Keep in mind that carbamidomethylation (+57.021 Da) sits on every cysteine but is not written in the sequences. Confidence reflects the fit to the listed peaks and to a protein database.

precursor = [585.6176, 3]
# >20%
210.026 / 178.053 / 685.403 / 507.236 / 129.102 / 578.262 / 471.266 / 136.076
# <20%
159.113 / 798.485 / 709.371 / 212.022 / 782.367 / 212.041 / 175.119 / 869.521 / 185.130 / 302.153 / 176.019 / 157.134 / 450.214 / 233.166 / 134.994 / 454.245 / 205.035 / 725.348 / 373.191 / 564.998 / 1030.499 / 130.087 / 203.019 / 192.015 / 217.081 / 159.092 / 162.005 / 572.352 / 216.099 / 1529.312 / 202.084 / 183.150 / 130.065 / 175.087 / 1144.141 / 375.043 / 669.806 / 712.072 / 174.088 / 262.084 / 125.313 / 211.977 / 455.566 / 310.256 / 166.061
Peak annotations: imm(Y) = 136.076; y(1) = 175.119; internal AGS = 216.099; y(4) = 450.214; y(5) = 507.236; y(6) = 578.262; b(6) = 709.371; y(7) = 725.348; y(8) = 782.367; b(9) = 1030.499
Best candidate: VIHEVMYTGFAGSMGR (fairly confident, 90%)
Formula: C77H119N21O22S2 | Mass error: +1.7 ppm | Share of listed intensity explained: 22% | Bond coverage: 7 of 15 | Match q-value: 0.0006 | Taxon: Arabidopsis thaliana | Precursor neutral mass: 1753.831 Da | Residues the ladder does not order: V1-M6, Y7-T8, S13-G15

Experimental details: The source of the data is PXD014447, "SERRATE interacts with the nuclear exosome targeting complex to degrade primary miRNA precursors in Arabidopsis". The sample under study is from Arabidopsis thaliana. The digest was prepared with trypsin. Tandem mass spectra were obtained on Q Exactive.